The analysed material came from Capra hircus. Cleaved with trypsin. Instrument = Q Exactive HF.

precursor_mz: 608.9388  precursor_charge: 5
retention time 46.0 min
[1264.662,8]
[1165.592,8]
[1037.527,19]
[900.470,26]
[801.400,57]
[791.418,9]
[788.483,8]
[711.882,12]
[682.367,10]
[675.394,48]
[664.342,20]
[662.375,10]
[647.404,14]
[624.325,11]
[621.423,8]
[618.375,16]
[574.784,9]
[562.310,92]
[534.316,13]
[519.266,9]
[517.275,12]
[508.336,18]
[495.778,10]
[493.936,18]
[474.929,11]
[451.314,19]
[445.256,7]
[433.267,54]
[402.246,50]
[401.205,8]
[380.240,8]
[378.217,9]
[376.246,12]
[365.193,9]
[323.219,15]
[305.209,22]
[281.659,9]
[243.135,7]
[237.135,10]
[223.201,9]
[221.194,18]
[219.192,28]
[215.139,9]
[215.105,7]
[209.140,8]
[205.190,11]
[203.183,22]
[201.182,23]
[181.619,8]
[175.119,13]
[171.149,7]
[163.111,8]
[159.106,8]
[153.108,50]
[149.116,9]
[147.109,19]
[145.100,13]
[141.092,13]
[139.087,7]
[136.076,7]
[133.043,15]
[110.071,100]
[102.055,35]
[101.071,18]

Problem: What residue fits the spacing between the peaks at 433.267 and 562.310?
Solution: The step is 129.043; glutamate (E) has residue mass 129.043 and matches it.

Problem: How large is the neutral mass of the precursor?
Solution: Result 3039.658 Da; calc: (m/z − 1.00728) × 5.

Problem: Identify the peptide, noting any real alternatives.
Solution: (itraq8)-QEILENK(itraq8)DVVVQHVHFDGLGR
Probability: 99%
Could also be: n/a

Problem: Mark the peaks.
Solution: 101.071 -> Q immonium, 102.055 -> E immonium, 110.071 -> H immonium, 175.119 -> y1, 209.140 -> internal-HV-CO, 215.105 -> internal-DV, 215.139 -> internal-EI-CO, 237.135 -> internal-HV, 243.135 -> internal-EI, 365.193 -> internal-VQH, 401.205 -> y7++, 402.246 -> y4, 433.267 -> b1, 517.275 -> y5, 519.266 -> y9++, 534.316 -> a2, 562.310 -> b2, 574.784 -> y10-NH3++, 624.325 -> y11-NH3++, 647.404 -> a3, 662.375 -> internal-NK(itraq8)D, 664.342 -> y6, 675.394 -> b3, 682.367 -> y12++, 788.483 -> b4, 791.418 -> internal-ENK(itraq8)D, 801.400 -> y7, 900.470 -> y8, 1037.527 -> y9, 1165.592 -> y10, 1264.662 -> y11

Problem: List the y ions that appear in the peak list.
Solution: y1, y4, y5, y6, y7, y8, y9, y10, y11 and y12.

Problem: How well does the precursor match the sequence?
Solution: Calculated m/z 608.9416 implies an error of -4.6 ppm.